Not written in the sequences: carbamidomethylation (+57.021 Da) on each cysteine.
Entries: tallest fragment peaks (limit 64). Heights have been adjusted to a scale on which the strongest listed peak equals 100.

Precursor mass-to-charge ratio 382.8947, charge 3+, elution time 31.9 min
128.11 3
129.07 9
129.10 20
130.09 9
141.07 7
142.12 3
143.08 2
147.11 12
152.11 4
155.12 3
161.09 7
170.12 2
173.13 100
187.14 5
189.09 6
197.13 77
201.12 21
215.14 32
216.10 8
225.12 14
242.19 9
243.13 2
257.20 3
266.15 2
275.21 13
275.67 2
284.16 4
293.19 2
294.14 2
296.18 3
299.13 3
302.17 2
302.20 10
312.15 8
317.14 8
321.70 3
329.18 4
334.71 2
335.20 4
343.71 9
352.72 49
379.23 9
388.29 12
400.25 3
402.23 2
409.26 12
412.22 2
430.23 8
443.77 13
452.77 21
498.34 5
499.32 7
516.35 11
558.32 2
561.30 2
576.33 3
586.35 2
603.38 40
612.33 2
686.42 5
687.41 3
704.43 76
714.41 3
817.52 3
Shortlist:
  ELSLTSQLKK, very high, 99%
Modified residues: none | Chemical formula: C50H91N13O17 | Theoretical neutral mass: 1145.6656 Da | Matched intensity: 77% | Protein's organism: Homo sapiens | Order not shown by the fragments: E1-L2
Assignments:
internal LS-CO: 173.13
y6: 704.43
y6++: 352.72
y5: 603.38
a2: 215.14
y8++: 452.77
internal LS: 201.12
y1-H2O: 129.10
b2-H2O: 225.12
y8-H2O++: 443.77
y2: 275.21
y3: 388.29
y7++: 409.26
y1: 147.11
y4: 516.35
y5++: 302.20
y6-H2O++: 343.71
y1-NH3: 130.09
internal LK: 242.19
internal TSQ: 317.14
b3-H2O: 312.15
internal LTSQ: 430.23
internal SQ: 216.10
y4-NH3: 499.32
internal TS-CO: 161.09
internal TS: 189.09
y6-H2O: 686.42
y4-H2O: 498.34
internal SQL: 329.18
y2-H2O: 257.20
internal TSQ-H2O: 299.13
y7: 817.52
y7-H2O++: 400.25
y5-NH3: 586.35
b2: 243.13
a3: 302.17
y5-H2O++: 293.19

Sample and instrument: Organism: Homo sapiens. Protein cleavage by trypsin. The technique used to fragment the peptides was HCD.